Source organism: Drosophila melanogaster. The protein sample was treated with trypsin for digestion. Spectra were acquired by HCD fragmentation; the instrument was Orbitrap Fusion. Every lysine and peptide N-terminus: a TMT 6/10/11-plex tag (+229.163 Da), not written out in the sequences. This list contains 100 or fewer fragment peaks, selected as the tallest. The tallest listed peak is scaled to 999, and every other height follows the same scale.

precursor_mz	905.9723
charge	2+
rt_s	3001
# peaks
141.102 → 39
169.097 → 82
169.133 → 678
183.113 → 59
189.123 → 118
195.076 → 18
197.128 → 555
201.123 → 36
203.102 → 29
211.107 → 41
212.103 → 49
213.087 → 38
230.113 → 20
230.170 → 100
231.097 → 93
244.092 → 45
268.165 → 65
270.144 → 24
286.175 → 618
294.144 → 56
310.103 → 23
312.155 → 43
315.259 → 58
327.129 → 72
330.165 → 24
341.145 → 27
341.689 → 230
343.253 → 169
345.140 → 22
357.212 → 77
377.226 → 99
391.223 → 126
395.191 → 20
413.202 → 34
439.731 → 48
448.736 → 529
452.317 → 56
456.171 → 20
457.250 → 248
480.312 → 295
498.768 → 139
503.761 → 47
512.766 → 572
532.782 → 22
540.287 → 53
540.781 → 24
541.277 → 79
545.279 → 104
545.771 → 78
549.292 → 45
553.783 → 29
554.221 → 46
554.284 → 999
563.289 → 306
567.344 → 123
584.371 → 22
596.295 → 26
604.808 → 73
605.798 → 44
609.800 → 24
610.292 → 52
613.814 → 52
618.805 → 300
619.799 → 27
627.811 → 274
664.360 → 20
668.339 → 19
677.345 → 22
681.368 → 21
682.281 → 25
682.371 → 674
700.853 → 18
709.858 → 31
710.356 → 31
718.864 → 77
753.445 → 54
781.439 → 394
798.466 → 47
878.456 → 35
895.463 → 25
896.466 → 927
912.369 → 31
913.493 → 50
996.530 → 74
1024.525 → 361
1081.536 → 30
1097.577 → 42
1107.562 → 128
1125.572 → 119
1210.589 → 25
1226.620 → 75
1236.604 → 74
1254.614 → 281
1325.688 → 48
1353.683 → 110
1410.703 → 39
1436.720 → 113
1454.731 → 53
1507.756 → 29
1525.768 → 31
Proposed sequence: LHSDVDQTEVTAPVA
P(correct): 99%
PTMs: only the fixed ones
Molecular formula: C75[13C]4H128N19[15N]O28
Error: -0.6 ppm
Intensity explained: 78%
From protein: GM14286p (Pdp, Q9W3Q1)
Protein positions: 461-475
Protein's organism: Drosophila melanogaster
Precursor neutral mass: 1809.930 Da
Residues the ladder does not order: V14-A15
Assigned peaks: 141.102 is int(AP-28), 169.097 is int(AP), 169.133 is int(PV-28), 183.113 is int(VT-18), 189.123 is y2, 197.128 is int(PV), 201.123 is int(VT), 203.102 is int(TE-28), 212.103 is int(QT-18), 213.087 is int(TE-18), 230.113 is int(QT), 230.170 is whole tag, 231.097 is int(TE), 244.092 is int(DQ), 268.165 is y3-18, 270.144 is int(TAP), 286.175 is y3, 312.155 is int(TEV-18), 315.259 is a1, 327.129 is int(DQT-18), 330.165 is int(TEV), 343.253 is b1, 345.140 is int(DQT), 357.212 is y4, 452.317 is a2, 480.312 is b2, 503.761 is b7-18^2+, 512.766 is b7^2+, 554.284 is b8-18^2+, 563.289 is b8^2+, 567.344 is b3, 618.805 is b9-18^2+, 627.811 is b9^2+, 664.360 is b4-18, 668.339 is b10-18^2+, 677.345 is b10^2+, 682.371 is b4, 718.864 is b11-18^2+, 753.445 is a5, 781.439 is b5, 878.456 is b6-18, 896.466 is b6, 996.530 is a7, 1024.525 is b7, 1097.577 is a8, 1107.562 is b8-18, 1125.572 is b8, 1226.620 is a9, 1236.604 is b9-18, 1254.614 is b9, 1325.688 is a10, 1353.683 is b10, 1436.720 is b11-18, 1454.731 is b11, 1507.756 is b12-18, 1525.768 is b12